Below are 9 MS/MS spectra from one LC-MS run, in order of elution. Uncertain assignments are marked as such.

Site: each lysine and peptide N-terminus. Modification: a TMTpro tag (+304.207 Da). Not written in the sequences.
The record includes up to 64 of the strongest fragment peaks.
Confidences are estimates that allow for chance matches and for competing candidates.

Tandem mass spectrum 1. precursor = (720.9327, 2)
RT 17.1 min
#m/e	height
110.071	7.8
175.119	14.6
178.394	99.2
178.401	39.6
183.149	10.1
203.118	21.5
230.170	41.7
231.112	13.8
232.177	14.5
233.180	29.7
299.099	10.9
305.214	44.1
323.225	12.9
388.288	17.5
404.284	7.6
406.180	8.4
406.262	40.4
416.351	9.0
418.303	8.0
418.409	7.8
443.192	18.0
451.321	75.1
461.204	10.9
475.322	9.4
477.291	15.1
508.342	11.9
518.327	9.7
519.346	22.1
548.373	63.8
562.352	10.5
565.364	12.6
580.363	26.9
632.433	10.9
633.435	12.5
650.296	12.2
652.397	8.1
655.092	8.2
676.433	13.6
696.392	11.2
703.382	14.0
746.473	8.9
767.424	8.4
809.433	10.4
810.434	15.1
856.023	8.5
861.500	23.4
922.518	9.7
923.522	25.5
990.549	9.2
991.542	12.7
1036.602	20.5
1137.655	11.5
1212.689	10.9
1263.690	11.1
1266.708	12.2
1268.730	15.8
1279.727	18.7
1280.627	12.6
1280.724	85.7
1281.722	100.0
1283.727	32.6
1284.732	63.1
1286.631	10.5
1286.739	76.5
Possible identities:
  TILNDEK (prob. 85%)
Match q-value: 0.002
Identified fragments:
ion	m/z
intact tag	305.21
b1	406.26
y1	451.32
b2	519.35
y2-H2O	562.35
y2	580.36
b3	632.43
b4	746.47
y4	809.43
b5	861.50
y5	922.52
b6	990.55

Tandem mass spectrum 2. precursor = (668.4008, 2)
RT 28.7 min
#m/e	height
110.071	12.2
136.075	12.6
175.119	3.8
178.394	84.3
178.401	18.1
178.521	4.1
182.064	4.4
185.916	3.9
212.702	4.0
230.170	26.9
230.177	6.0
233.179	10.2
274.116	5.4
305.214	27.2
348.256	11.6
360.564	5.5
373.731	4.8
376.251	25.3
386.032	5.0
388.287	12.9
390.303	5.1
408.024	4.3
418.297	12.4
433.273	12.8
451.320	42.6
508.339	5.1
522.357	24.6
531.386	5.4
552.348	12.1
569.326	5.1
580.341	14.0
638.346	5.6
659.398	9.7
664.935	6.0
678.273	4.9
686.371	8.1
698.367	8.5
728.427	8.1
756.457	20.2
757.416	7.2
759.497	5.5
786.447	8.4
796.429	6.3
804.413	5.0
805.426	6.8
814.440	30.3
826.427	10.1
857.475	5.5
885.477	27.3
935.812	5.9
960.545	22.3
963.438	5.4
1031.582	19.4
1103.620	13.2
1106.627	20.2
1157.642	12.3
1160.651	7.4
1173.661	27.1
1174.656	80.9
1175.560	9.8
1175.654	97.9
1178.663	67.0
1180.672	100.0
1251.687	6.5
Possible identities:
  AGFSFAK (prob. 55%)
Identified fragments:
ion	m/z
intact tag	305.21
a1	348.26
b1	376.25
b2	433.27
y1	451.32
y2	522.36
a3	552.35
b3	580.34
prec-H2O++	659.40
y4	756.46
a5	786.45
b5-H2O	796.43
b5	814.44
b6	885.48
y6	960.55

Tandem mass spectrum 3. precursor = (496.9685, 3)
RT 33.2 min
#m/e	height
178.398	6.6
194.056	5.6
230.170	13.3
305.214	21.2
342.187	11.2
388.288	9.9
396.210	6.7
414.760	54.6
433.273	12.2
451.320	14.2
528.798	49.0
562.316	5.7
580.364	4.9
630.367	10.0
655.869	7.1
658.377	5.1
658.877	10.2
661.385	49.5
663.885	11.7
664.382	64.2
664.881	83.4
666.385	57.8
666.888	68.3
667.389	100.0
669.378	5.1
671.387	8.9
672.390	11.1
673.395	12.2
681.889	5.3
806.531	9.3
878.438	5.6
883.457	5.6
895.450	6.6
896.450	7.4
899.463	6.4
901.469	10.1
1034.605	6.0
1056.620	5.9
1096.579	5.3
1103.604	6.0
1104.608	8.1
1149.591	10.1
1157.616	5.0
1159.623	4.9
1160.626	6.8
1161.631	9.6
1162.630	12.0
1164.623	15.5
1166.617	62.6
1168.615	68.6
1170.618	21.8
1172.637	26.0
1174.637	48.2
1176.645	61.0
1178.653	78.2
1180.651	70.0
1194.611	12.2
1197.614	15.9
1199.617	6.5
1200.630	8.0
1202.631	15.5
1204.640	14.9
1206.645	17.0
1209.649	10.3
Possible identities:
  QYSLLEK (prob. 35%)
Identified fragments:
ion	m/z
intact tag	305.21
b1	433.27
y1	451.32
y2	580.36
y4	806.53
y6	1056.62

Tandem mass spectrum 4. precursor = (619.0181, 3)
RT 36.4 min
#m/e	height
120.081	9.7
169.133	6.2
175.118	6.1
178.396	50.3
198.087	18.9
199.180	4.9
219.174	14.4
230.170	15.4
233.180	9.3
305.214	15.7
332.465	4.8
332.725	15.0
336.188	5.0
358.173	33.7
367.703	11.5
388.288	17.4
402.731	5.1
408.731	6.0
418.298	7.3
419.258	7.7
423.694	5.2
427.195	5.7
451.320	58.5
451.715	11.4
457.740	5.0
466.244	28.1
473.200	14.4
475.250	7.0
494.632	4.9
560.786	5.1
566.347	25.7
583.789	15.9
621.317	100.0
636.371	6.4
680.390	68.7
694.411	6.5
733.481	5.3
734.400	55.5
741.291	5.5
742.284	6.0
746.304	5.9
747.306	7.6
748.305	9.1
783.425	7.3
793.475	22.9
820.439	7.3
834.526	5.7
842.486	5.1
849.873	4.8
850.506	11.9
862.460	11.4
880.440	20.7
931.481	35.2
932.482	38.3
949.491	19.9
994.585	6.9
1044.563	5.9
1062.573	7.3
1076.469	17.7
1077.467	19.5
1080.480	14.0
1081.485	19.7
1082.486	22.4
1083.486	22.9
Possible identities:
  NSDLQSLINDK (prob. 99%)
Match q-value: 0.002
Identified fragments:
ion	m/z
intact tag	305.21
b1	419.26
y1	451.32
y2	566.35
b3	621.32
y3	680.39
b4	734.40
y4	793.48
b5	862.46
b6-H2O	931.48
b6-H2O M+1	932.48
b6	949.49
b7-H2O	1044.56
b7	1062.57

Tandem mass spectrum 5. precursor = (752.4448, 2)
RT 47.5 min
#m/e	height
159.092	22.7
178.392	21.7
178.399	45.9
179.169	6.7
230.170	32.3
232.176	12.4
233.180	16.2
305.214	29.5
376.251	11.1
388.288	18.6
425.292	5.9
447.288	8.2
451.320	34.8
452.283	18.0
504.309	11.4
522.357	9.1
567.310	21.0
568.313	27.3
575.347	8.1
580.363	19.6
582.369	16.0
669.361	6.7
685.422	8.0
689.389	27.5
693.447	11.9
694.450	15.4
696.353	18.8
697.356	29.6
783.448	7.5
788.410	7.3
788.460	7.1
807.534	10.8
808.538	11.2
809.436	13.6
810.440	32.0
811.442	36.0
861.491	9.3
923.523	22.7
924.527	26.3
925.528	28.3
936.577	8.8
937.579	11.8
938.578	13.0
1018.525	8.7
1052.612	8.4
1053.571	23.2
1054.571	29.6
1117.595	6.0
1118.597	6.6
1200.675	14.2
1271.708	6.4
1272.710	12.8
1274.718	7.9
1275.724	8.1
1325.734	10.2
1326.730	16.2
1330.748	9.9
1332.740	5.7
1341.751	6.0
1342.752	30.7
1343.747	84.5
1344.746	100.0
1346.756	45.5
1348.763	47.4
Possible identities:
  FDIELMK (prob. 45%)
  FDEILMK (prob. 5%)
Identified fragments for the leading candidate:
ion	m/z
intact tag	305.21
y1	451.32
b1	452.28
b2	567.31
y2	582.37
b4	809.44
y5	937.58
y5 M+1	938.58
y6	1052.61
b6	1053.57
b6 M+1	1054.57

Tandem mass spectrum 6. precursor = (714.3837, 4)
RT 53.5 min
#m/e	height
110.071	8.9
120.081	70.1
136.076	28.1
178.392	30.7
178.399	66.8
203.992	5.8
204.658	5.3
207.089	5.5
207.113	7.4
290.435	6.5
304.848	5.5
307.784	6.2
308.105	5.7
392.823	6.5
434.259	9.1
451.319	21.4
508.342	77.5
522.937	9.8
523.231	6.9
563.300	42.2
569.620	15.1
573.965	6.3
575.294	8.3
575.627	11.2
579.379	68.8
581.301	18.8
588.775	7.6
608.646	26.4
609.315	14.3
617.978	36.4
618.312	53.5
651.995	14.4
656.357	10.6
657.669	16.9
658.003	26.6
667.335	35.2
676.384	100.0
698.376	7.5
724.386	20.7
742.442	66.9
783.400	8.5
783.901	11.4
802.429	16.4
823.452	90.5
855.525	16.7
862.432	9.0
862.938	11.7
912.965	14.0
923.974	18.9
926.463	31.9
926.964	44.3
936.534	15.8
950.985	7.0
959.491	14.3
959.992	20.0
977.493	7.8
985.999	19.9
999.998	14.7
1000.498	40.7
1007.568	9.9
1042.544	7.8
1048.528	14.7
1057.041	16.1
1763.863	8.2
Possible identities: unassigned

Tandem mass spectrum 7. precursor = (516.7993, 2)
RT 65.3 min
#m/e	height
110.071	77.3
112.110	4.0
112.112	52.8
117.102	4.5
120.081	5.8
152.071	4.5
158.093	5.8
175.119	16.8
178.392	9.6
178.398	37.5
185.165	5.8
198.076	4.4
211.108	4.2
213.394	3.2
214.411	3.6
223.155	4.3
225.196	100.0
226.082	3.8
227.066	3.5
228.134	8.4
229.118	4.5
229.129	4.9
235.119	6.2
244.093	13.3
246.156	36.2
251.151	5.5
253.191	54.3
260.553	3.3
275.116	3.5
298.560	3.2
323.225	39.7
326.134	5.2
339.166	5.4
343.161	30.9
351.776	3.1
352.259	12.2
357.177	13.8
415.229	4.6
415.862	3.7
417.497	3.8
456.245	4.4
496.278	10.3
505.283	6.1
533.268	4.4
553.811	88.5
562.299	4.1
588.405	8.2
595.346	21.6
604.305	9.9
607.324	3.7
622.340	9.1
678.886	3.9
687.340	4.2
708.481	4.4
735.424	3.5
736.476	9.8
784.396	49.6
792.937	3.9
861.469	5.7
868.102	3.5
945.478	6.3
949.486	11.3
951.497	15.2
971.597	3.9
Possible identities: not identified

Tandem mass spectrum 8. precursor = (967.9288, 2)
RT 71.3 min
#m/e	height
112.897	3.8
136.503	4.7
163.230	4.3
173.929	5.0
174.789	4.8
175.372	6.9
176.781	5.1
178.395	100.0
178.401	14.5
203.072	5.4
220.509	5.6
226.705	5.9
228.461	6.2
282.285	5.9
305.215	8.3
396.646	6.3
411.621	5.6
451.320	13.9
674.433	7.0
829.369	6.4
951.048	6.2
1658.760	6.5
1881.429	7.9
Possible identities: no peptide assigned

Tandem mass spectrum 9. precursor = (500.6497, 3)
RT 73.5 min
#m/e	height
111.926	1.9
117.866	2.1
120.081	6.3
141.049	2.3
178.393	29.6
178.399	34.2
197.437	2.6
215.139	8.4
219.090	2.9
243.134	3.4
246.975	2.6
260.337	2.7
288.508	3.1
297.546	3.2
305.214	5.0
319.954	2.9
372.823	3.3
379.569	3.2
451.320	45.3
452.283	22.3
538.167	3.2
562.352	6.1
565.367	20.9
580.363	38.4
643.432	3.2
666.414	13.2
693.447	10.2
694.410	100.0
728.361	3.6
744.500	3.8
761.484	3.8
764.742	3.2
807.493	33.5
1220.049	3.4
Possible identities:
  FLELLEK (prob. 90%)
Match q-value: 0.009
Identified fragments:
ion	m/z
Imm-F	120.08
int(LE-CO)	215.14
int(LE)	243.13
intact tag	305.21
y1	451.32
b1	452.28
y2-H2O	562.35
b2	565.37
y2	580.36
a3	666.41
y3	693.45
b3	694.41
b4	807.49

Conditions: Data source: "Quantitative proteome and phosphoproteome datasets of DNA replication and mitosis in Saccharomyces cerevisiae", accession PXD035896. Derived from Saccharomyces cerevisiae. Cells harvested by centrifugation, rinsed with 20% TCA, digested, TMT-labelled and multiplexed; proteome and phosphopeptide-enriched fractions analysed on Orbitrap Fusion Lumos and Orbitrap Eclipse. Recorded for this sample: strain: W303; material: cells; genotype: wild type; medium: YEPD (yeast extract, peptone, glucose); method: TMT isobaric labelling. Protease for the digest: trypsin. Tandem mass spectra were obtained by HCD.